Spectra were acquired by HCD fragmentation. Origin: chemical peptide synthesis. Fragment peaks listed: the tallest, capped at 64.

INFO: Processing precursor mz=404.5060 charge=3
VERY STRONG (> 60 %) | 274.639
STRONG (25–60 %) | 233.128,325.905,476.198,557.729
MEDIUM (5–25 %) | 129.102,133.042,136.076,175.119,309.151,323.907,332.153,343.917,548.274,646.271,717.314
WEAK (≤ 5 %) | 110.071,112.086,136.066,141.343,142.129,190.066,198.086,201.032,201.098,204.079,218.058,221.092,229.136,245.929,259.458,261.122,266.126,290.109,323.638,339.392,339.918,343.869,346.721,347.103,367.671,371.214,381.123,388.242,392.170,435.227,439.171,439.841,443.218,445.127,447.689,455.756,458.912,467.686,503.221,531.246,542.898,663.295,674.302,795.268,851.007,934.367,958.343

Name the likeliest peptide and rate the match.
PYGC(cam)ADC(cam)GRR (near certain, 99%)

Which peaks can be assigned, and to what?
274.639 -> y4^2+, 557.729 -> y9^2+, 476.198 -> y8^2+, 233.128 -> a2, 136.076 -> imm. Y, 175.119 -> y1, 332.153 -> y5^2+, 548.274 -> y4, 646.271 -> y5-NH3, 717.314 -> y6-NH3, 133.042 -> imm. C(cam), 266.126 -> y4-NH3^2+, 531.246 -> y4-NH3, 218.058 -> internal GC(cam), 381.123 -> internal YGC(cam), 367.671 -> y6^2+, 112.086 -> imm. R-NH3, 347.103 -> internal C(cam)AD, 371.214 -> y3-NH3, 663.295 -> y5, 934.367 -> y8-NH3, 323.638 -> y5-NH3^2+, 447.689 -> y7^2+, 261.122 -> b2, 439.171 -> y7-NH3^2+, 388.242 -> y3, 221.092 -> internal YG, 190.066 -> internal GC(cam)-CO, 467.686 -> y8-NH3^2+